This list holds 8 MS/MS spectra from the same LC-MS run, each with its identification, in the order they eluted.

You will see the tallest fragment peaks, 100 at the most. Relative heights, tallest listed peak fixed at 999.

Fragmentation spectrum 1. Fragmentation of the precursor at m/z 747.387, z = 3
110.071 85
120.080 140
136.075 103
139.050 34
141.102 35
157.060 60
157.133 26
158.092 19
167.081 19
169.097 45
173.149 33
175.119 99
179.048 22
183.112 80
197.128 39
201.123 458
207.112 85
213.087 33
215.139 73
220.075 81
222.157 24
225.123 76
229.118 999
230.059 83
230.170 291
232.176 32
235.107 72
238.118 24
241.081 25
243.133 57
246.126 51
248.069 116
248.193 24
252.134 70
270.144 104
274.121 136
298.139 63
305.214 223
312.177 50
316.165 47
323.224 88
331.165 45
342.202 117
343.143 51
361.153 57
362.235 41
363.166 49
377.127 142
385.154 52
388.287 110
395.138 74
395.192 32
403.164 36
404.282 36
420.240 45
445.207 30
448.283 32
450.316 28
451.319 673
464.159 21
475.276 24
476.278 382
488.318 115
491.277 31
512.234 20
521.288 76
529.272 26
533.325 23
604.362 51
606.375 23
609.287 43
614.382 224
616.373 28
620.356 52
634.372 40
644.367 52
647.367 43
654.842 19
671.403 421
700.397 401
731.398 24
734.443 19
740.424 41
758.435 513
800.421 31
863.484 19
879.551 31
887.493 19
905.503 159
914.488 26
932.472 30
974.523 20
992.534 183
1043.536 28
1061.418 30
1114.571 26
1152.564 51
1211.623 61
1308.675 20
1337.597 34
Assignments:
| m/z | ion |
|---|---|
| 175.119 | y1 |
| 488.318 | y4 |
| 700.397 | y6 |
| 914.488 | y8 |
| 1043.536 | y9 |
| 1114.571 | y10 |
| 1211.623 | y11 |
| 1308.675 | y12 |
| 654.842 | y12²⁺ |
| 362.235 | b1 |
| 476.278 | b2 |
| 644.367 | b4 |
| 731.398 | b5 |
| 932.472 | b7 |
| 158.092 | y1-NH3 |
| 800.421 | b6-H2O |
| 448.283 | a2 |
| 616.373 | a4 |
| 305.214 | tag ion |
Ranked matches: {"(tmtpro)-GNPASSNPPAEVDPDTVLR": 0.99}
Theoretical neutral mass: 2239.1405 Da
Matched intensity: 18%
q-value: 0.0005
Protein's organism: Mus musculus
Precursor neutral mass: 2239.139 Da

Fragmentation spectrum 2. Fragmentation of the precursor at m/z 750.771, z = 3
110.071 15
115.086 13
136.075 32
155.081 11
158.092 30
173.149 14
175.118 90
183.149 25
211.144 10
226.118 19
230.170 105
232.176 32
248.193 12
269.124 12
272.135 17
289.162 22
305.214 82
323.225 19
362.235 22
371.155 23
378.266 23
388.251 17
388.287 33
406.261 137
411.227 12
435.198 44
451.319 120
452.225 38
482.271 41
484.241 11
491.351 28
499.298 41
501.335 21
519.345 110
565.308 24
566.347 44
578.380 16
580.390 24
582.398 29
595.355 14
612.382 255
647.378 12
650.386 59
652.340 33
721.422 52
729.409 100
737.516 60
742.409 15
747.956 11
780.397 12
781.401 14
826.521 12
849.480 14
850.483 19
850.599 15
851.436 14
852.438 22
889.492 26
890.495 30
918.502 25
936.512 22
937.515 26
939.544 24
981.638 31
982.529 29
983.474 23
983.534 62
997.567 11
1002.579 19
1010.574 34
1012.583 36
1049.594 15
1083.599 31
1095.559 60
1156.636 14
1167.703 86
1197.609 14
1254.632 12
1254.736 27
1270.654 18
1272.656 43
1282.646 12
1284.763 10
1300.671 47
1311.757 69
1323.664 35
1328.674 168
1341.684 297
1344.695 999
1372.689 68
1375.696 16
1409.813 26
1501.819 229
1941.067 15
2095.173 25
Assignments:
| m/z | ion |
|---|---|
| 451.319 | y1 |
| 566.347 | y2 |
| 729.409 | y3 |
| 939.544 | y5 |
| 1083.599 | y7 |
| 737.516 | b1 |
| 850.599 | b2 |
| 981.638 | b3 |
| 1167.703 | b5 |
| 1254.736 | b6 |
| 1311.757 | b7 |
| 647.378 | b7-H2O²⁺ |
| 136.075 | imm. Y |
| 305.214 | tag ion |
Ranked matches: {"(tmtpro)-K(tmtpro)IMADSGPIYDK(tmtpro)": 0.90}
Theoretical neutral mass: 2249.2911 Da
Matched intensity: 15%
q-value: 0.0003
Protein's organism: Mus musculus
Precursor neutral mass: 2249.291 Da

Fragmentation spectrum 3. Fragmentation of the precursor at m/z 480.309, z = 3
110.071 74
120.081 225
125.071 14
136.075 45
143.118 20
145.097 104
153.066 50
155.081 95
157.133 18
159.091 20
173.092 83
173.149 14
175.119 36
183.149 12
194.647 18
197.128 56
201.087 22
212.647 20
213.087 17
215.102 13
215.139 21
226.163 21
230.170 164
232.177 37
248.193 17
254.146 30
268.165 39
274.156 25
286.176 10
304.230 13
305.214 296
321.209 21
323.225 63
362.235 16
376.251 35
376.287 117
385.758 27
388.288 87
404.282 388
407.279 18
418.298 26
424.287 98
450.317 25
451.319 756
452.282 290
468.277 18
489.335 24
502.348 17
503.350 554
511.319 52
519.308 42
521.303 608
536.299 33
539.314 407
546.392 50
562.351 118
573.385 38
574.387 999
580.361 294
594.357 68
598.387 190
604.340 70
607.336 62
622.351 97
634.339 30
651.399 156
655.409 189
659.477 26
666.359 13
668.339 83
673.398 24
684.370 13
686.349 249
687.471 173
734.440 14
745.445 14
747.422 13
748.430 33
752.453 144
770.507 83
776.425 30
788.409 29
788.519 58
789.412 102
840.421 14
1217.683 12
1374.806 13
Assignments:
| m/z | ion |
|---|---|
| 451.319 | y1 |
| 226.163 | y1²⁺ |
| 580.361 | y2 |
| 651.399 | y3 |
| 752.453 | y4 |
| 404.282 | b1 |
| 503.350 | b2 |
| 574.387 | b3 |
| 687.471 | b4 |
| 788.519 | b5 |
| 562.351 | y2-H2O |
| 734.440 | y4-H2O |
| 770.507 | b5-H2O |
| 376.287 | a1 |
| 546.392 | a3 |
| 659.477 | a4 |
| 145.097 | internal TA-CO |
| 155.081 | internal TA-H2O |
| 173.092 | internal TA |
| 197.128 | internal IT-H2O |
| 201.087 | internal AE |
| 215.139 | internal IT |
| 268.165 | internal AIT-H2O |
| 286.176 | internal AIT |
| 305.214 | tag ion |
Ranked matches: {"(tmtpro)-VVAITAEK(tmtpro)": 0.99}
Theoretical neutral mass: 1437.9052 Da
Matched intensity: 53%
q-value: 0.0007
Protein's organism: Mus musculus
Precursor neutral mass: 1437.905 Da

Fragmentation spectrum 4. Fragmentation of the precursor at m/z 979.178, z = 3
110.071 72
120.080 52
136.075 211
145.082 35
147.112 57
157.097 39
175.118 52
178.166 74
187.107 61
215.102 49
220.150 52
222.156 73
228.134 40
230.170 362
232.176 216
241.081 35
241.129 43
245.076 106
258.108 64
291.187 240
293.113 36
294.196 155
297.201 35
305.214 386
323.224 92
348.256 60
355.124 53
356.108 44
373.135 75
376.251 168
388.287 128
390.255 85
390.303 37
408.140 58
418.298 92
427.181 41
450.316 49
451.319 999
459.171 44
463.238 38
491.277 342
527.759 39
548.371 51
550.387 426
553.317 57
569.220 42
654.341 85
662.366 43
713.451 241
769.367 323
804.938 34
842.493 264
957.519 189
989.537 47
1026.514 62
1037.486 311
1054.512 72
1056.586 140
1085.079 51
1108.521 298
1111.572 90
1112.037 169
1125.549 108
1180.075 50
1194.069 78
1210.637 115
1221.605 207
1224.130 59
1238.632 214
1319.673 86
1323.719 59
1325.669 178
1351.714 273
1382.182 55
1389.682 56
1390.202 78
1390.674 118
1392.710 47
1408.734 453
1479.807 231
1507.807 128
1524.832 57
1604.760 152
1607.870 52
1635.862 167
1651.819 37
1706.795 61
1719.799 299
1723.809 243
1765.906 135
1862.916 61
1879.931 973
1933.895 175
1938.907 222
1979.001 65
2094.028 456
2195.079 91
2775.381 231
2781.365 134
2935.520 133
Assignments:
| m/z | ion |
|---|---|
| 451.319 | y1 |
| 550.387 | y2 |
| 713.451 | y3 |
| 842.493 | y4 |
| 957.519 | y5 |
| 1056.586 | y6 |
| 376.251 | b1 |
| 491.277 | b2 |
| 654.341 | b3 |
| 769.367 | b4 |
| 463.238 | b5²⁺ |
| 1054.512 | b6 |
| 527.759 | b6²⁺ |
| 1125.549 | b7 |
| 1238.632 | b8 |
| 1351.714 | b9 |
| 1408.734 | b10 |
| 1507.807 | b11 |
| 1635.862 | b12 |
| 1879.931 | b14 |
| 1979.001 | b15 |
| 2094.028 | b16 |
| 1112.037 | b17²⁺ |
| 1037.486 | b6-NH3 |
| 1108.521 | b7-NH3 |
| 1221.605 | b8-NH3 |
| 1862.916 | b14-NH3 |
| 348.256 | a1 |
| 1026.514 | a6 |
| 1210.637 | a8 |
| 1323.719 | a9 |
| 1479.807 | a11 |
| 1607.870 | a12 |
| 2935.520 | precursor |
| 157.097 | internal GV |
| 187.107 | internal DV-CO |
| 215.102 | internal DV |
| 228.134 | internal VQ |
| 245.076 | internal ED |
| 258.108 | internal QE |
| 293.113 | internal EY |
| 355.124 | internal QED-H2O |
| 373.135 | internal QED |
| 408.140 | internal DEY |
| 459.171 | internal EDVD |
| 136.075 | imm. Y |
| 305.214 | tag ion |
Ranked matches: {"(tmtpro)-ADYDREALLGVQEDVDEYVK(tmtpro)": 0.99}
Theoretical neutral mass: 2934.5108 Da
Matched intensity: 64%
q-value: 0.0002
Protein's organism: Mus musculus
Precursor neutral mass: 2934.512 Da

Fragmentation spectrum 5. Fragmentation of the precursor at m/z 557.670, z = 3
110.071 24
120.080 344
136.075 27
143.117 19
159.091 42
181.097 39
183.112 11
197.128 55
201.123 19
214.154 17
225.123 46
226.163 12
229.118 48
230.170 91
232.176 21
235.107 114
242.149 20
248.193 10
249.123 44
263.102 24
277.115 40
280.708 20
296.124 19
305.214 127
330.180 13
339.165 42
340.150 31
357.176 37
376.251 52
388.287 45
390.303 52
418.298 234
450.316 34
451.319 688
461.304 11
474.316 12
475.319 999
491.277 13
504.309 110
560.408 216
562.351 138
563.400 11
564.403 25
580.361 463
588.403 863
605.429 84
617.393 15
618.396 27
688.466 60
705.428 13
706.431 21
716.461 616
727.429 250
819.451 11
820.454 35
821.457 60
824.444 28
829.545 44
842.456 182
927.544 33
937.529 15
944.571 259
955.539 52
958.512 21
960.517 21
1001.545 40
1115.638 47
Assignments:
| m/z | ion |
|---|---|
| 451.319 | y1 |
| 226.163 | y1²⁺ |
| 580.361 | y2 |
| 727.429 | y3 |
| 842.456 | y4 |
| 955.539 | y5 |
| 418.298 | b1 |
| 475.319 | b2 |
| 588.403 | b3 |
| 716.461 | b4 |
| 829.545 | b5 |
| 944.571 | b6 |
| 562.351 | y2-H2O |
| 824.444 | y4-H2O |
| 937.529 | y5-H2O |
| 927.544 | b6-NH3 |
| 390.303 | a1 |
| 560.408 | a3 |
| 688.466 | a4 |
| 201.123 | internal LD-CO |
| 214.154 | internal IQ-CO |
| 229.118 | internal LD |
| 235.107 | internal DF-CO |
| 242.149 | internal IQ |
| 249.123 | internal FE-CO |
| 263.102 | internal DF |
| 277.115 | internal FE |
| 357.176 | internal QLD |
| 120.080 | imm. F |
| 305.214 | tag ion |
Ranked matches: {"(tmtpro)-LGIQLDFEK(tmtpro)": 0.99}
Theoretical neutral mass: 1669.9900 Da
Matched intensity: 83%
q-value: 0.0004
Protein's organism: Mus musculus
Precursor neutral mass: 1669.988 Da

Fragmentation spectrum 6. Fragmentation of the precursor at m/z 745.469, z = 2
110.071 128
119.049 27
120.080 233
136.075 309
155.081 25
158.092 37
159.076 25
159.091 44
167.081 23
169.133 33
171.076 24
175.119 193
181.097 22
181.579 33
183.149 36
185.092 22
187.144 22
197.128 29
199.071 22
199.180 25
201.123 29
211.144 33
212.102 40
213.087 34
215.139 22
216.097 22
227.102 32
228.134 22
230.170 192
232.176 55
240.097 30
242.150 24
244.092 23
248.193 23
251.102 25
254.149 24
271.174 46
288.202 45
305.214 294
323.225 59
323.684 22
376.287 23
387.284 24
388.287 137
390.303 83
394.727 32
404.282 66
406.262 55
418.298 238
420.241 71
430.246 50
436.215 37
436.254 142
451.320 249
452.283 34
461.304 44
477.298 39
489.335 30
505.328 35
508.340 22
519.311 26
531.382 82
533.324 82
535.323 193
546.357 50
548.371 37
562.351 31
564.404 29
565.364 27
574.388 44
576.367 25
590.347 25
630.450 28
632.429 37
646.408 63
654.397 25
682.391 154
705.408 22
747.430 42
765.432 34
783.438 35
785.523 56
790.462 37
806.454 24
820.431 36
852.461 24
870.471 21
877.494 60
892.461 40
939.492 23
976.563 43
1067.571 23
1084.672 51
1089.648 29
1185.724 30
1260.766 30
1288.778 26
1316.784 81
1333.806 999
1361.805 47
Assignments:
| m/z | ion |
|---|---|
| 175.119 | y1 |
| 288.202 | y2 |
| 785.523 | y7 |
| 1084.672 | y10 |
| 406.262 | b1 |
| 477.298 | b2 |
| 576.367 | b3 |
| 705.408 | b4 |
| 806.454 | b5 |
| 877.494 | b6 |
| 976.563 | b7 |
| 1089.648 | b8 |
| 158.092 | y1-NH3 |
| 271.174 | y2-NH3 |
| 548.371 | a3 |
| 305.214 | tag ion |
Ranked matches: {"(tmtpro)-TAVETAVLLLR": 0.90}
Theoretical neutral mass: 1488.9200 Da
Matched intensity: 16%
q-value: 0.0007
Protein's organism: Mus musculus
Precursor neutral mass: 1488.923 Da

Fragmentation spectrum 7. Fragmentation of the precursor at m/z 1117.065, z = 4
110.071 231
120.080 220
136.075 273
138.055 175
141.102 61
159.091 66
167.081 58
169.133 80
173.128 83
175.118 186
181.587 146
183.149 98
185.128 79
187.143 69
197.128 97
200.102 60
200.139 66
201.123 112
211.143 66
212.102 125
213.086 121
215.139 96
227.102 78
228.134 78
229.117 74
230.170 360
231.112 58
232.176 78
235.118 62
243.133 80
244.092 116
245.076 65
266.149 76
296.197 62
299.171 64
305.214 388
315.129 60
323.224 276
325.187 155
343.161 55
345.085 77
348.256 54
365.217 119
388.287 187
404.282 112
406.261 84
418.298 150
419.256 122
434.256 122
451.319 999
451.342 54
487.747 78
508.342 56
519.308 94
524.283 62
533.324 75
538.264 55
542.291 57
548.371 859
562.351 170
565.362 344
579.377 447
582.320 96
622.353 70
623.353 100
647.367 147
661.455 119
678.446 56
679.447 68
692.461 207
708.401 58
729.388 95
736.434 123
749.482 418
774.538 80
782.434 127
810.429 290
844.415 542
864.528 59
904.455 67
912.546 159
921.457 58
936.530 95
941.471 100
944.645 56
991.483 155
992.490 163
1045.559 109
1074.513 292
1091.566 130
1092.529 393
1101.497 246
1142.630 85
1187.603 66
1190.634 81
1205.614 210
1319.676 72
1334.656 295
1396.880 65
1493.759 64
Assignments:
| m/z | ion |
|---|---|
| 451.319 | y1 |
| 579.377 | y2 |
| 692.461 | y3 |
| 936.530 | y5 |
| 434.256 | b1 |
| 533.324 | b2 |
| 647.367 | b3 |
| 810.429 | b4 |
| 941.471 | b5 |
| 1101.497 | b6 |
| 562.351 | y2-NH3 |
| 406.261 | a1 |
| 782.434 | a4 |
| 299.171 | internal LAN |
| 325.187 | internal PLN |
| 136.075 | imm. Y |
| 305.214 | tag ion |
Ranked matches: {"(tmtpro)-EVNYMC(cam)PLNSDGYPDSLALANNSTLTIGTIDEIQK(tmtpro)": 0.90}
Theoretical neutral mass: 4464.2326 Da
Matched intensity: 27%
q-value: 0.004
Protein's organism: Mus musculus
Precursor neutral mass: 4464.231 Da

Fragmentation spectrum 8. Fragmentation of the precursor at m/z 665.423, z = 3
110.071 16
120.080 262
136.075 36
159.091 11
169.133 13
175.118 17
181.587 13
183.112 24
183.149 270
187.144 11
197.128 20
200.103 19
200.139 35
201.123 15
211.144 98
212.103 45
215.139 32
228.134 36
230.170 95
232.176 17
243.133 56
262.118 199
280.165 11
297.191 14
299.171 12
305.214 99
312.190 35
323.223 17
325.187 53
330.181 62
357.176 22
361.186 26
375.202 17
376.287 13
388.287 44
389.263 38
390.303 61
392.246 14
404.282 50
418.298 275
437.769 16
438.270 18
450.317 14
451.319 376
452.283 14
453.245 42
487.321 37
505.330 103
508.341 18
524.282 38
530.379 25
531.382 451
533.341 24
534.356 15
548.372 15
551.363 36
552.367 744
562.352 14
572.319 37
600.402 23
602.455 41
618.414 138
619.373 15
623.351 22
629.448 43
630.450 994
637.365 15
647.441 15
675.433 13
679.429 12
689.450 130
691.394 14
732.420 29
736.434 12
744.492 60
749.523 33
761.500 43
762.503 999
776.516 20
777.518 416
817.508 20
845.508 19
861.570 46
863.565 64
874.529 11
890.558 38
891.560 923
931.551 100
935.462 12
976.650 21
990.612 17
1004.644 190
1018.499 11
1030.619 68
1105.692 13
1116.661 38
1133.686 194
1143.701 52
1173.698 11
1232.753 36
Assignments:
| m/z | ion |
|---|---|
| 451.319 | y1 |
| 552.367 | y2 |
| 762.503 | y4 |
| 861.570 | y5 |
| 990.612 | y6 |
| 418.298 | b1 |
| 531.382 | b2 |
| 630.450 | b3 |
| 777.518 | b4 |
| 891.560 | b5 |
| 1004.644 | b6 |
| 1133.686 | b7 |
| 1232.753 | b8 |
| 534.356 | y2-H2O |
| 647.441 | y3-H2O |
| 744.492 | y4-H2O |
| 874.529 | b5-NH3 |
| 1116.661 | b7-NH3 |
| 390.303 | a1 |
| 602.455 | a3 |
| 749.523 | a4 |
| 863.565 | a5 |
| 976.650 | a6 |
| 1105.692 | a7 |
| 169.133 | internal VP-CO |
| 183.149 | internal PI-CO |
| 187.144 | internal IT-CO |
| 197.128 | internal VP |
| 200.139 | internal NI-CO |
| 211.144 | internal PI |
| 215.139 | internal IT |
| 228.134 | internal NI |
| 243.133 | internal IE |
| 262.118 | internal FN |
| 312.190 | internal PIT |
| 357.176 | internal NIE |
| 361.186 | internal VFN |
| 375.202 | internal FNI |
| 120.080 | imm. F |
| 305.214 | tag ion |
Ranked matches: {"(tmtpro)-ILVFNIEVPITK(tmtpro)": 0.99}
Theoretical neutral mass: 1993.2473 Da
Matched intensity: 79%
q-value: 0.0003
Protein's organism: Mus musculus
Precursor neutral mass: 1993.247 Da

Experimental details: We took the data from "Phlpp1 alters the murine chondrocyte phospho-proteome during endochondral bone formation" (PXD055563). The sample analysed here came from Mus musculus. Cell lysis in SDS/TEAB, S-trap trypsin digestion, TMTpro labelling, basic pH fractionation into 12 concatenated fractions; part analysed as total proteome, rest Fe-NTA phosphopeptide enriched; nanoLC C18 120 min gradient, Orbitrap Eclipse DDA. Experimental condition: material: chondrocytes; extract: total protein (unenriched); fraction: 01. Digestion: trypsin.